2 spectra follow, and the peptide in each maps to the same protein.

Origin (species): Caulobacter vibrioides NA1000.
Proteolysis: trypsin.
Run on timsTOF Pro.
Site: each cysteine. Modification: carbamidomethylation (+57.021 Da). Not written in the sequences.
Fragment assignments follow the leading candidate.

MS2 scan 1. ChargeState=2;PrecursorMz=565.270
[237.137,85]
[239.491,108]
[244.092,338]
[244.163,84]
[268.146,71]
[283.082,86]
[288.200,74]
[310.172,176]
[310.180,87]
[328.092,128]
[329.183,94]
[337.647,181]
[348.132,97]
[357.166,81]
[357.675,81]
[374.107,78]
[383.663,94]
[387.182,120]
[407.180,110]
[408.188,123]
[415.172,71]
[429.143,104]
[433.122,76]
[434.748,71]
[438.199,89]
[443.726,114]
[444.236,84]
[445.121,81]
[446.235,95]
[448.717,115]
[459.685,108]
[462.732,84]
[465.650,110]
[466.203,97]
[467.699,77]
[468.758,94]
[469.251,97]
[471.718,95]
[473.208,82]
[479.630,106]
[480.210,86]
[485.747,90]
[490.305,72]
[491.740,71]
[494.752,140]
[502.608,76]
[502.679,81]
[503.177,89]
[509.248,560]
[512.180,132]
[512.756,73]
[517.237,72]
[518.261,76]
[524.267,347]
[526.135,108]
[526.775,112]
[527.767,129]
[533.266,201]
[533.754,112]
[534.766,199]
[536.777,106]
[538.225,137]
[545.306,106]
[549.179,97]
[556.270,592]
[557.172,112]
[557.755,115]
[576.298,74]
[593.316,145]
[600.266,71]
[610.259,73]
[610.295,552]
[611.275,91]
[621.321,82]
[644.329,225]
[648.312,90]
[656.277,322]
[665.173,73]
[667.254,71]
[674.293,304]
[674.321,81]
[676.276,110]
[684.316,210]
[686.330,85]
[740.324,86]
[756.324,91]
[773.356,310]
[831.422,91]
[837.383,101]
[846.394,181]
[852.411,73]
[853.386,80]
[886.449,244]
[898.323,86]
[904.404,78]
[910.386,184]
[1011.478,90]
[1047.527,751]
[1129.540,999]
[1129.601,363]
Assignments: 244.092 = b2+ | 329.183 = a3+ | 337.647 = y5++ | 387.182 = y6++ | 408.188 = y3+ | 443.726 = y7++ | 491.740 = y8-H2O++ | 533.266 = p-CH4SO++ | 556.270 = p-H2O++ | 593.316 = b5+ | 610.295 = y5-CH4SO+ | 656.277 = y5-H2O+ | 674.293 = y5+ | 756.324 = y6-NH3+ | 773.356 = y6+ | 886.449 = y7+
Best match: ENLVHENM[Oxidation]K
Estimated probability: 98%

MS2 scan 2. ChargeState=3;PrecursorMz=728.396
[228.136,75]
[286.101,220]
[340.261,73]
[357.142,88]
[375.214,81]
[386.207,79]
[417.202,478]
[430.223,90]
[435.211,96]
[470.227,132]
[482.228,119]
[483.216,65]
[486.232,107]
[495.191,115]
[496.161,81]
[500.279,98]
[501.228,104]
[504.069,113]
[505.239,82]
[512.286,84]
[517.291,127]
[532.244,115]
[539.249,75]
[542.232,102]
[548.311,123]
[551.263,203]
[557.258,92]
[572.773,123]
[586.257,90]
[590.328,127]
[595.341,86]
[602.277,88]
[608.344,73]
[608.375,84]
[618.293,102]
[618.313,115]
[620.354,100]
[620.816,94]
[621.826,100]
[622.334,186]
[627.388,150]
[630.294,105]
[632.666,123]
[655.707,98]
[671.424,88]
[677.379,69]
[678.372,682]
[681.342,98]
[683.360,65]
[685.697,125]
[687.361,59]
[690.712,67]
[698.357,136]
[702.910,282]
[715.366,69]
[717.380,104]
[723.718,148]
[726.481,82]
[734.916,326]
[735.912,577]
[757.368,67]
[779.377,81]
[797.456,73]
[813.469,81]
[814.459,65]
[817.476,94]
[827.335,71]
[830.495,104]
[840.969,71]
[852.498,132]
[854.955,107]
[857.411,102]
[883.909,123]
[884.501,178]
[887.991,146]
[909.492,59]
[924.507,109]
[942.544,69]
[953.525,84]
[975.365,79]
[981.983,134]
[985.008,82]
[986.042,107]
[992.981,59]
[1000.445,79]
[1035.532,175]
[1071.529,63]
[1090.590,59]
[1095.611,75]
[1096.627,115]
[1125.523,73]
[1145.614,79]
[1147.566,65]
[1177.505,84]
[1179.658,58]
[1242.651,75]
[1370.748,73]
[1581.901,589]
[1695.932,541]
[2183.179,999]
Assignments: 340.261 = internal ILI | 417.202 = b4+ | 470.227 = b5-H2O+ | 517.291 = y5-H2O+ | 548.311 = y11++ | 602.277 = b6+ | 621.826 = y12++ | 677.379 = y7+ | 678.372 = y13++ | 702.910 = y14-CH4SO++ | 715.366 = b7+ | 734.916 = y14++ | 924.507 = b9-NH3+ | 985.008 = y19++ | 1035.532 = y20++ | 1071.529 = b10-NH3+ | 1095.611 = y11+ | 1242.651 = y12+ | 1581.901 = y15+ | 1695.932 = y16+ | 2183.179 = p+
Best match: LTDSANILIM[Oxidation]PAIHAASISTK
Estimated probability: 99%

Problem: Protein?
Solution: NADP-dependent malic enzyme (CCNA_03663, A0A0H3CFK2).

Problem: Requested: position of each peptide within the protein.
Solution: ENLVHENMK (485-493), LTDSANILIMPAIHAASISTK (694-714).

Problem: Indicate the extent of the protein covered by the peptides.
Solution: Residue count: 30 covered of 766 total (4%).